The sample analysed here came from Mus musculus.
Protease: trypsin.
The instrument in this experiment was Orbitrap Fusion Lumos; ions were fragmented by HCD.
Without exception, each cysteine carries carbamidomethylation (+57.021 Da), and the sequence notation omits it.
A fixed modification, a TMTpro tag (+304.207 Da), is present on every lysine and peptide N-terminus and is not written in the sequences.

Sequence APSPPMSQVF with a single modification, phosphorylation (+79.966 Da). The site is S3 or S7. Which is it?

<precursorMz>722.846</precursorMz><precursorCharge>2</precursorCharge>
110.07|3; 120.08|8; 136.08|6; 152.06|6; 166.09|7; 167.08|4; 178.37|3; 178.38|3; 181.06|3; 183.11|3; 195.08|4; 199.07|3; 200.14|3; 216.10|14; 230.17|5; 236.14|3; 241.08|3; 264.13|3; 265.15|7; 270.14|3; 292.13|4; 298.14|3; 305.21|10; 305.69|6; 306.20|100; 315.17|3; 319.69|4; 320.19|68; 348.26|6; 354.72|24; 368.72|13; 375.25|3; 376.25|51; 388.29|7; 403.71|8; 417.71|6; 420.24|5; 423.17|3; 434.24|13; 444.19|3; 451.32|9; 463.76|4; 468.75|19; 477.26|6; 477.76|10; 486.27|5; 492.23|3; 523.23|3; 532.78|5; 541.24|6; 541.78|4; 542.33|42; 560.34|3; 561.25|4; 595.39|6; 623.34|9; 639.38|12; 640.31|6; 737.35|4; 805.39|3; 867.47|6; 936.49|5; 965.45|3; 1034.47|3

Take b3+ at 640.31, b4+ at 737.35 and y7+ at 805.39: this evidence fits S3 and not S7. The peptide is APS[+79.9663]PPMSQVF, with the modification on S3.

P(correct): 0.99
Labelled peaks: 120.08 imm. F, 166.09 y1+, 265.15 y2+, 305.21 cleaved tag, 315.17 int SQV, 348.26 a1+, 376.25 b1+, 444.19 int PMSQ, 541.24 int PPMSQ, 542.33 b3-H3PO4+, 639.38 b4-H3PO4+, 640.31 b3+, 737.35 b4+, 805.39 y7+, 867.47 b6-H3PO4+, 965.45 b6+, 1034.47 b7-H2O+